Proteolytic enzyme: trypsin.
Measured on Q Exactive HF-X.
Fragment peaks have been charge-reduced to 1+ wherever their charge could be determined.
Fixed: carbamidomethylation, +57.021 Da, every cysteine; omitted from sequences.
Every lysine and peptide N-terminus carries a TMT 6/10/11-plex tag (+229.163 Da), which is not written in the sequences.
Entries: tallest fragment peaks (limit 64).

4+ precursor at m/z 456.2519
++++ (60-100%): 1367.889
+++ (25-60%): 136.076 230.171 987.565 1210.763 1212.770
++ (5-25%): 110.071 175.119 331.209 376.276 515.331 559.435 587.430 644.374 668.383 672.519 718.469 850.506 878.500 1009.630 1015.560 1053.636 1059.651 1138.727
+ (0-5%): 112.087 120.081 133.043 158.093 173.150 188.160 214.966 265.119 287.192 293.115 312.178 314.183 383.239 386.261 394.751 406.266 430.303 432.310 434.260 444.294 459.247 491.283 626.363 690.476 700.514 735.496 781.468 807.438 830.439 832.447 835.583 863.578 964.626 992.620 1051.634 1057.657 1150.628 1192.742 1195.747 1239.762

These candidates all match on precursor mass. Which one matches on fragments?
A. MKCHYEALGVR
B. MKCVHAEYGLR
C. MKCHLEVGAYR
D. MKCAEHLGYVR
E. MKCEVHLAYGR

A. b and y ions with a match: 9 for A, 3 for B, 5 for C, 3 for D and 3 for E.

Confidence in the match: 99%
Explained peaks: 175.119 = y1, 331.209 = y3, 444.294 = y4, 515.331 = y5, 644.374 = y6, 807.438 = y7, 718.469 = b2, 878.500 = b3, 1015.560 = b4, 158.093 = y1-NH3, 314.183 = y3-NH3, 626.363 = y6-H2O, 690.476 = a2, 850.506 = a3, 987.565 = a4, 110.071 = Imm-H, 112.087 = Imm-R-NH3, 133.043 = Imm-C(cam), 136.076 = Imm-Y, 230.171 = tag ion